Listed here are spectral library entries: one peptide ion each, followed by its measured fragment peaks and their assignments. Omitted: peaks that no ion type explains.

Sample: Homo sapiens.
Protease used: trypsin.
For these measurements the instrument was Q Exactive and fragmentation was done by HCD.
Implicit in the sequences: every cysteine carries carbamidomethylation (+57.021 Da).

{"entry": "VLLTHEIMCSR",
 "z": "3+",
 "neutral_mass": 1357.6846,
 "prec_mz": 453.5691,
 "peaks": [[1033.454, 13, "y8"], [932.408, 23, "y7"], [795.346, 100, "y6"], [777.343, 8, "y6-H2O"], [666.304, 68, "y5"], [553.221, 37, "y4"], [517.230, 18, "y8++"], [481.239, 15, "internal-LTHE"], [466.706, 73, "y7++"], [422.180, 16, "y3"], [405.156, 9, "y3-NH3"], [368.156, 14, "internal-THE"], [352.198, 11, "internal-LTH"], [262.149, 9, "y2"], [213.159, 18, "b2"], [185.165, 81, "a2"], [175.119, 48, "y1"], [158.092, 11, "y1-NH3"], [110.071, 99, "imm(H)"], [104.053, 11, "imm(M)"]]}
Assignment confidence: 99%

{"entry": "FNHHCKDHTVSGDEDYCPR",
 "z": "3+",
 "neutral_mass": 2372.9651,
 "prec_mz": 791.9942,
 "peaks": [[1298.518, 20, "y11"], [1197.488, 38, "y10"], [1098.408, 90, "y9"], [1011.386, 36, "y8"], [988.392, 18, "y16++"], [919.863, 8, "y15++"], [839.324, 22, "y6"], [786.322, 25, "precursor-NH3+++"], [710.292, 8, "y5"], [704.959, 9, "y17+++"], [595.265, 60, "y4"], [580.245, 21, "b9-H2O++"], [530.215, 6, "b8-NH3++"], [399.177, 38, "b3"], [382.146, 7, "b3-NH3"], [381.165, 6, "b3-H2O"], [255.144, 7, "y2-NH3"], [120.081, 22, "imm(F)"], [110.072, 100, "imm(H)"]]}
Assignment confidence: 99%